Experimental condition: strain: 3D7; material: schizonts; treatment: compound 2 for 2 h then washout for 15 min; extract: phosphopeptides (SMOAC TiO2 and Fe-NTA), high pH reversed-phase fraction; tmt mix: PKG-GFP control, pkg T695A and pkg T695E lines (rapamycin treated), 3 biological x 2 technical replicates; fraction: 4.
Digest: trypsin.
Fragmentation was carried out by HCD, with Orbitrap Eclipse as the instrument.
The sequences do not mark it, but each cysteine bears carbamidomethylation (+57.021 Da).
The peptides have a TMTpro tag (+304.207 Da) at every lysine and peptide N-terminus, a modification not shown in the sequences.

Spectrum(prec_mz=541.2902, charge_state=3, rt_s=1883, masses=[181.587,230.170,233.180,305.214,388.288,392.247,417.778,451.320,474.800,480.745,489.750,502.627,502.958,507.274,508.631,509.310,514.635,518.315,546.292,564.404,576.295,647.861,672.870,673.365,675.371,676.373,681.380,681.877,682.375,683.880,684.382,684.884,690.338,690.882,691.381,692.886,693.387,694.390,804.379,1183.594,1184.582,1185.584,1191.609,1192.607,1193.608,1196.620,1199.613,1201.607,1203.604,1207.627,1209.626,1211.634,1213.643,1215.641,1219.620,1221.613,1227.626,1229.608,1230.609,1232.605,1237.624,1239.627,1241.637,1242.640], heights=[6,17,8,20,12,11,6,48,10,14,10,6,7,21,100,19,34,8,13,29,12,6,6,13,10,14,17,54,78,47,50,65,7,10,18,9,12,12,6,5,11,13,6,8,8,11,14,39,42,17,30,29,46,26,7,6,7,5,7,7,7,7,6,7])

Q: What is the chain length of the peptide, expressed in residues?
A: The peptide has 8 residues.

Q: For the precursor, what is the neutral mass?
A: M = (m/z − 1.00728) × 3 = 1620.849 Da.

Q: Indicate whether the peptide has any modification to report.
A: Yes, the peptide bears phosphorylation on S3.

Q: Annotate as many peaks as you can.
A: {"intact tag": 305.214, "b_1+": 392.247, "y_4++": 417.778, "y_1+": 451.320, "y_5++": 474.800, "b_6-H3PO4++": 480.745, "b_2+": 507.274, "prec-H3PO4+++": 508.631, "y_6-H3PO4++": 509.310, "y_2+": 564.404, "b_3-H3PO4+": 576.295, "b_4-H3PO4+": 690.338, "b_5-H3PO4+": 804.379, "y_7+": 1230.609}

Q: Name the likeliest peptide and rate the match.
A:
#1 SDS[+79.9663]NNRLK 99%

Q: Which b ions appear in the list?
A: b1 and b2.

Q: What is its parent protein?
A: Chloroquine resistance marker protein (PF3D7_1343800, C0H5G6), residues 7398 to 7405.

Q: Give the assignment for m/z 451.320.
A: Peak m/z 451.320 -> y_1+: the last residue (K), charge 1+.

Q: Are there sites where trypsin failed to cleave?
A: 1 found, after R6.